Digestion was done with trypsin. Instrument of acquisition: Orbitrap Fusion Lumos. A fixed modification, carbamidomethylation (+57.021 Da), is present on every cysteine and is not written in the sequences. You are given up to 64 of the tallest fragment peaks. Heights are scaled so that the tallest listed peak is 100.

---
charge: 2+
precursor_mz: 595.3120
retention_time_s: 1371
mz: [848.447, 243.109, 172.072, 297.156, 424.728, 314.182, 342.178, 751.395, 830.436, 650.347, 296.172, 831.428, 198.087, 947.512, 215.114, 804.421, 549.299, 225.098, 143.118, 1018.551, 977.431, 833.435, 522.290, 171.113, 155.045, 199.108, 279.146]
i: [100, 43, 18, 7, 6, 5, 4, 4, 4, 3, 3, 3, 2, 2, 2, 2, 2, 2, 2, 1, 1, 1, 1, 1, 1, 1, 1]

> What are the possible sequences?
GNAVPTTSSISR
Match confidence: 99%

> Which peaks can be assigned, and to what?
848.45 (y8); 243.11 (b3); 172.07 (b2); 424.73 (y8^2); 314.18 (a4); 342.18 (b4); 751.40 (y7); 830.44 (y8-H2O); 650.35 (y6); 831.43 (y8-NH3); 947.51 (y9); 215.11 (a3); 549.30 (y5); 225.10 (b3-H2O); 143.12 (int(AV-CO)); 1018.55 (y10); 171.11 (int(AV)); 155.05 (b2-NH3); 199.11 (int(PT))

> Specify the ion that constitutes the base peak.
m/z 848.447 is y8: the last 8 residues (PTTSSISR), charge 1+.

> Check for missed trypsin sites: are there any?
The peptide contains none.

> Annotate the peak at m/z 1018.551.
What appears at m/z 1018.551 is y10, namely the last 10 residues (AVPTTSSISR), charge 1+.

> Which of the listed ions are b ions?
b2, b3 and b4.